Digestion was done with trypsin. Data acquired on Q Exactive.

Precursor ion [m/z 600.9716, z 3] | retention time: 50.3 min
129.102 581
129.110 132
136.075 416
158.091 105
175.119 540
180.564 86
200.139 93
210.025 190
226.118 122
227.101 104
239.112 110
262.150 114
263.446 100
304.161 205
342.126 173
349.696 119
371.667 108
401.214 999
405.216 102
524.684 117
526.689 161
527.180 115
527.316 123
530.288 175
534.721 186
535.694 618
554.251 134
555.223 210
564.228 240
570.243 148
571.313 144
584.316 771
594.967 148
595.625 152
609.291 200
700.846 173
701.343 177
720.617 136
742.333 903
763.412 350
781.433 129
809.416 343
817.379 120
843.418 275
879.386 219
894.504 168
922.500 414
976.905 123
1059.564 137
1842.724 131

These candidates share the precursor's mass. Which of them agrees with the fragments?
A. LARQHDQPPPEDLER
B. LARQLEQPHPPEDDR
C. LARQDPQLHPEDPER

Select C (LARQDPQLHPEDPER).

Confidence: 0.99
Peak assignments: y1-NH3 (158.09), y1 (175.12), internal PQ (226.12), internal PE (227.10), y2 (304.16), internal PED (342.13), y6++ (371.67), y3 (401.21), b7++ (405.22), b9++ (530.29), b5 (584.32), precursor-H2O+++ (594.97), y10++ (609.29), b12++ (700.85), b12++ isotope (701.34), y6 (742.33), a7 (781.43), b7 (809.42), y7 (879.39), b8 (922.50), b9 (1059.56)